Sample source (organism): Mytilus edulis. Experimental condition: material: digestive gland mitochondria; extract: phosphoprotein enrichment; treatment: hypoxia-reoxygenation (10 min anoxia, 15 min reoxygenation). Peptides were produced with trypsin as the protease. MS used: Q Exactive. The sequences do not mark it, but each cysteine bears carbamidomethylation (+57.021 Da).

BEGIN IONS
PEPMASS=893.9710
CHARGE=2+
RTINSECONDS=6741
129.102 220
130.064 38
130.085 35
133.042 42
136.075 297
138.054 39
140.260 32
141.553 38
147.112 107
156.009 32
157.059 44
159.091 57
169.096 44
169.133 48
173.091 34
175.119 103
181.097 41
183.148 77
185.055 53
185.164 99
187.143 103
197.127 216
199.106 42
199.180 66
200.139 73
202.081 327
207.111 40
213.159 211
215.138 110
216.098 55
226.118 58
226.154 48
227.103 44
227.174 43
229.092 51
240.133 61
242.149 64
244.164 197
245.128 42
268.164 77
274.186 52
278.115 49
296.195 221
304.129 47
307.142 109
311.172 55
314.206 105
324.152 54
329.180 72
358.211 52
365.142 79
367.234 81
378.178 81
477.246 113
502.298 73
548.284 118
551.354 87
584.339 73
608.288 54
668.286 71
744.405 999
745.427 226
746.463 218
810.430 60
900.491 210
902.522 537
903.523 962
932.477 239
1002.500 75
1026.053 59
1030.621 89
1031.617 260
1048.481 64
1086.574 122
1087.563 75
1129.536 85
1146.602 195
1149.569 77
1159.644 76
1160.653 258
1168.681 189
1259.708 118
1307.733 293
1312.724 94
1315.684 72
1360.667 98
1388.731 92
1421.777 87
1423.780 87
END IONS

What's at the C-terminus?
The residue is lysine (K).

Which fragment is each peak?
129.102 -> y1-H2O, 130.085 -> y1-NH3, 133.042 -> imm C(cam), 147.112 -> y1, 159.091 -> imm W, 185.164 -> a2, 213.159 -> b2, 242.149 -> int(AVA), 268.164 -> int(PVA), 296.195 -> b3-H2O, 307.142 -> y2, 311.172 -> int(TLN-H2O), 314.206 -> b3, 329.180 -> int(TLN), 367.234 -> int(VPVA), 378.178 -> y3, 477.246 -> y4, 548.284 -> y5, 744.405 -> y7, 900.491 -> y9, 1086.574 -> y10

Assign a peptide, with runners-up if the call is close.
VLTLNCWGVPVAVACK
ID confidence: 99%

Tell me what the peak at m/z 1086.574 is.
That's y10 at m/z 1086.574, in other words the last 10 residues (WGVPVAVACK), charge 1+.

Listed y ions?
y1, y2, y3, y4, y5, y7, y9 and y10.

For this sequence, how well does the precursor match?
From the calculated m/z, 893.9708, an error of +0.3 ppm follows.